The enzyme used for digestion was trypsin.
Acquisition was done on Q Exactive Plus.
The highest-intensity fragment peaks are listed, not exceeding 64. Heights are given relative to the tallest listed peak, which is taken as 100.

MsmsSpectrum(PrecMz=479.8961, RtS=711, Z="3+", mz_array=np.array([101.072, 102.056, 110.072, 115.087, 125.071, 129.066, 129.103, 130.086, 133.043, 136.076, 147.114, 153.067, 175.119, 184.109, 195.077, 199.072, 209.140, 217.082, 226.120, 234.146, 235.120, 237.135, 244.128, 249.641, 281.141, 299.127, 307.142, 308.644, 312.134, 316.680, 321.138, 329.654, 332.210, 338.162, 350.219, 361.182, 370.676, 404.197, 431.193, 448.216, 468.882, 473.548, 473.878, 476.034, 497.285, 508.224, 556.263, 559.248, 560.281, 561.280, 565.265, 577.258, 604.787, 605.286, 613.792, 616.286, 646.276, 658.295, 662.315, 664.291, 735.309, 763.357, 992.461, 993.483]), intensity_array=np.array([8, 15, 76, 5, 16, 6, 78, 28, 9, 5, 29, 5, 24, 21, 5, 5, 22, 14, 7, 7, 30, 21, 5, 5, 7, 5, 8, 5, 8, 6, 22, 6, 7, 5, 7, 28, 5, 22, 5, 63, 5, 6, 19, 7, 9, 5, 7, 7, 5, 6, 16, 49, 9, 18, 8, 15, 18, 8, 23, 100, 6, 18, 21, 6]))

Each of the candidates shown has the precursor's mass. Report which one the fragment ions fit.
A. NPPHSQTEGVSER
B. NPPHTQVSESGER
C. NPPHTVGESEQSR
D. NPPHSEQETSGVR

B, peptide NPPHTQVSESGER.

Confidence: 99%
Explained peaks: 175.119: y1, 361.182: y3, 448.216: y4, 577.258: y5, 664.291: y6, 763.357: y7, 992.461: y9, 565.265: y10²⁺, 613.792: y11²⁺, 662.315: y12²⁺, 338.162: b6²⁺, 431.193: y4-NH3, 559.248: y5-H2O, 646.276: y6-H2O, 556.263: y10-H2O²⁺, 604.787: y11-H2O²⁺, 605.286: y11-NH3²⁺, 195.077: b2-NH3, 658.295: b6-NH3, 329.654: b6-NH3²⁺, 184.109: a2, 199.072: internal SE-H2O, 217.082: internal SE, 235.120: internal PH, 561.280: internal PPHTQ, 101.072: Q immonium, 102.056: E immonium, 110.072: H immonium